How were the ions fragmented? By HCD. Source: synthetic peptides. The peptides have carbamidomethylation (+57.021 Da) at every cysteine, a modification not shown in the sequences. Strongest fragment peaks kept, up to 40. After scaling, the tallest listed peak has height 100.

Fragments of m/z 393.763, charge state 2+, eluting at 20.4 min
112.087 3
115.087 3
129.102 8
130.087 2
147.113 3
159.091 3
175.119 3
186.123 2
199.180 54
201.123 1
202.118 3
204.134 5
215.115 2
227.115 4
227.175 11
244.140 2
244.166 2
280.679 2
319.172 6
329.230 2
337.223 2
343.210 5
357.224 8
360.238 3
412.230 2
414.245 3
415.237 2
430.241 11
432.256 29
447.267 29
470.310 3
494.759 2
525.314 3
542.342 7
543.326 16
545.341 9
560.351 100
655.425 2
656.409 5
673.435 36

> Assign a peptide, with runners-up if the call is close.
{"LLLSRGK": 0.99}

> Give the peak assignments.
Imm-R-NH3: 112.09
y1-H2O: 129.10
y1-NH3: 130.09
y1: 147.11
y2-H2O: 186.12
a2: 199.18
int LS: 201.12
y2: 204.13
b2: 227.18
int SR: 244.14
y5++: 280.68
y6++: 337.22
y3-NH3: 343.21
int LSR: 357.22
y3: 360.24
int LSRG: 414.25
y4-NH3: 430.24
y4: 447.27
int LLSR: 470.31
y5-H2O: 542.34
y5-NH3: 543.33
y5: 560.35
y6-H2O: 655.43
y6-NH3: 656.41
y6: 673.44

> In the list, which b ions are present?
b2.

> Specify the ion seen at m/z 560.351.
At m/z 560.351: y5, corresponding to the last 5 residues (LSRGK), charge 1+.

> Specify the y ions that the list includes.
y1, y2, y3, y4, y5 and y6.